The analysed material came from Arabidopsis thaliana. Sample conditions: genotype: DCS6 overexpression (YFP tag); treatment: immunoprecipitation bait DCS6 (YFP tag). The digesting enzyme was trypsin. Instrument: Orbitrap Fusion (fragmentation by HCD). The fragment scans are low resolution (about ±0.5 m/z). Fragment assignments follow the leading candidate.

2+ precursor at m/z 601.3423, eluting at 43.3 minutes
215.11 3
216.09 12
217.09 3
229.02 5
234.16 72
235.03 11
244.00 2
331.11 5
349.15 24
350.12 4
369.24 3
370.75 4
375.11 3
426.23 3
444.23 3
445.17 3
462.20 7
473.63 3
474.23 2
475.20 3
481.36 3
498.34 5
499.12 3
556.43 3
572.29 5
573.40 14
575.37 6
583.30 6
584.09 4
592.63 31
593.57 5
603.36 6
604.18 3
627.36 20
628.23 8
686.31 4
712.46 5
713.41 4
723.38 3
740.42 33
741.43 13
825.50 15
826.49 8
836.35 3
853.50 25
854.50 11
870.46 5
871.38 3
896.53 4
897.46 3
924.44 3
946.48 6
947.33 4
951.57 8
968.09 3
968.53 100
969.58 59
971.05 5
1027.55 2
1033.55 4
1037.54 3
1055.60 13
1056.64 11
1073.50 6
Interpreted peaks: 216.09 = y2-H2O+, 234.16 = y2+, 331.11 = y3-H2O+, 349.15 = y3+, 350.12 = y3+ 13C, 369.24 = b3+, 444.23 = y4-H2O+, 462.20 = y4+, 481.36 = b4-NH3+, 498.34 = b4+, 575.37 = y5+, 592.63 = precursor-H2O++, 627.36 = b5+, 628.23 = b5+ 13C, 686.31 = y6-H2O+, 712.46 = a6+, 723.38 = b6-NH3+, 740.42 = b6+, 741.43 = b6+ 13C, 825.50 = a7+, 853.50 = b7+, 854.50 = b7+ 13C, 951.57 = b8-NH3+, 968.53 = b8+, 969.58 = b8+ 13C, 1037.54 = b9-H2O+, 1055.60 = b9+, 1056.64 = b9+ 13C
Call: RLVEELIDSK (confidence 0.99)
Modified residues: none
Theoretical neutral mass: 1200.6714 Da
Precursor error: -1.1 ppm
Share of listed intensity explained: 76%
Backbone bonds with an ion: 7 of 9
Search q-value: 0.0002
Precursor neutral mass: 1200.670 Da
Order not fixed by the main ion series: R1-V3